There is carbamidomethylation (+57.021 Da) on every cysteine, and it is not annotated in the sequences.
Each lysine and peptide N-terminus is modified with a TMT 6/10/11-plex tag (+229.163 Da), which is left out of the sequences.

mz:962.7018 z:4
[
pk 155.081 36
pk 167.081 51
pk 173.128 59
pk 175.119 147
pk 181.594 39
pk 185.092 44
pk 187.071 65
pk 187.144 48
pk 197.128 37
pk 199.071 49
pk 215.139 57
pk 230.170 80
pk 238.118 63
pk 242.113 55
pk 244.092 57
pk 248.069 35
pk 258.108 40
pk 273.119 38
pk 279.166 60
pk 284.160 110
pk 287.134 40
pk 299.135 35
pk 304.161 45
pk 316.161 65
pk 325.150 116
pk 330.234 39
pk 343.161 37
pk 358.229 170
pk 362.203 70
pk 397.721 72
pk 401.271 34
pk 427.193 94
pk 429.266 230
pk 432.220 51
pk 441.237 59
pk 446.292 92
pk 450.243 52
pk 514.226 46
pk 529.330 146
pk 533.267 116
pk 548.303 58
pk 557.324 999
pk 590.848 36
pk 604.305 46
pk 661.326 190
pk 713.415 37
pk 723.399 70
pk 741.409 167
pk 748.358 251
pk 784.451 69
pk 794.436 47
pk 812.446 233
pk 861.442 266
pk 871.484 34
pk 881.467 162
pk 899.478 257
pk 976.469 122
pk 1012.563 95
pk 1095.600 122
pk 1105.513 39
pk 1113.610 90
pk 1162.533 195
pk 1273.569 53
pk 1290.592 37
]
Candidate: QAQPSASLTLGEGAESPGSGQSCQQGEDLSGATQER (99%)
Theoretical neutral mass: 3846.7765 Da | Precursor mass error: +0.4 ppm | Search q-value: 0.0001
Peak labels: internal PG 155.081, internal PS-H2O 167.081, y1 175.119, internal PS 185.092, internal GE 187.071, internal LT-CO 187.144, internal LT-H2O 197.128, internal LT 215.139, whole tag 230.170, internal SPG 242.113, internal GEG 244.092, internal SC 248.069, internal QE 258.108, internal SGQ 273.119, y2-NH3 287.134, internal PGSG 299.135, y2 304.161, a1 330.234, internal PSAS 343.161, b1 358.229, a2 401.271, internal PGSGQ 427.193, b2 429.266, y3 432.220, internal PGSGQS 514.226, a3 529.330, y4 533.267, b3 557.324, y5 604.305, y6 661.326, a5 713.415, b5-H2O 723.399, b5 741.409, y7 748.358, a6 784.451, b6-H2O 794.436, b6 812.446, y8 861.442, a7 871.484, b7-H2O 881.467, b7 899.478, y9 976.469, b8 1012.563, b9-H2O 1095.600, y10 1105.513, b9 1113.610, y11 1162.533, y12-NH3 1273.569, y12 1290.592

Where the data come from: The material is from Sus scrofa domesticus. The digesting enzyme was trypsin. Setup: Orbitrap Fusion Lumos, HCD.